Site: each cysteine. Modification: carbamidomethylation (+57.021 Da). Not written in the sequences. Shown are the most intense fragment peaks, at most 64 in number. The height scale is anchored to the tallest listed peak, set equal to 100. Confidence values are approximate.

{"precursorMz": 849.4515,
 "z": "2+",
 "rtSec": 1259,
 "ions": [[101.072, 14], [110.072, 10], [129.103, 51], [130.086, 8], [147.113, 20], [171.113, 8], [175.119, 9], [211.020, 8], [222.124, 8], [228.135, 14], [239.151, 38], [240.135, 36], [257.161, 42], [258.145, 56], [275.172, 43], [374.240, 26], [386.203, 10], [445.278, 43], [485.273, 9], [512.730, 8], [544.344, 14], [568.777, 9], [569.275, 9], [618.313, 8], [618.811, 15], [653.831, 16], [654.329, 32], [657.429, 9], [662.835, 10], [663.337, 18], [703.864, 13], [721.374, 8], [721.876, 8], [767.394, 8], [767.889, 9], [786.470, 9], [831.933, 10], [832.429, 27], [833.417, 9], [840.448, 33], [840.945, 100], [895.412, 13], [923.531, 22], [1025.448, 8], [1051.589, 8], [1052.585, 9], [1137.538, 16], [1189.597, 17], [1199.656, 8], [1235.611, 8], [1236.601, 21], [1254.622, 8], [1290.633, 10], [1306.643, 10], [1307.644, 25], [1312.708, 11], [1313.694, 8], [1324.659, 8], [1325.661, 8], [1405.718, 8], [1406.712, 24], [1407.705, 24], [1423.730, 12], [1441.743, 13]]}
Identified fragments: {"y1": 147.113, "y2": 275.172, "y3": 374.240, "y4": 445.278, "y5": 544.344, "y6": 657.429, "y7": 786.470, "y8": 923.531, "y9": 1051.589, "y11": 1312.708, "y12": 1441.743, "y12++": 721.374, "b2": 257.161, "b3": 386.203, "b11": 1324.659, "b11++": 662.835, "b12": 1423.730, "y1-H2O": 129.103, "y1-NH3": 130.086, "y2-NH3": 258.145, "b2-H2O": 239.151, "b2-NH3": 240.135, "b7-NH3": 895.412, "b8-NH3++": 512.730, "b9-NH3": 1137.538, "b9-H2O++": 568.777, "b9-NH3++": 569.275, "b10-H2O": 1235.611, "b10-NH3": 1236.601, "b10-H2O++": 618.313, "b11-H2O": 1306.643, "b11-NH3": 1307.644, "b11-H2O++": 653.831, "b12-H2O": 1405.718, "b12-NH3": 1406.712, "b13-H2O++": 767.394, "b13-NH3++": 767.889, "a1": 101.072, "precursor-H2O++": 840.448, "precursor-NH3++": 840.945, "internal VA": 171.113, "internal VQ": 228.135, "H immonium": 110.072, "y12++ isotope": 721.876, "y9 isotope": 1052.585, "b11 isotope": 1325.661, "b12-NH3 isotope": 1407.705}
Proposed sequence: QKENFQHELVAVQK
Confidence in the match: very high, 99%
Lower-ranked matches: none found
Share of listed intensity explained: 81%
Bonds covered: 11 of 13
Precursor neutral mass: 1696.888 Da

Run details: Taxon: Actinia fragacea. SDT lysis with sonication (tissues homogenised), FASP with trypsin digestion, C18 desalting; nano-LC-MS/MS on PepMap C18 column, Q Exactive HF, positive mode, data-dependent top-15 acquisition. Experimental condition: extract: SDT buffer protein extract, trypsin digest. enzyme=trypsin. Which instrument and fragmentation? Q Exactive HF and HCD.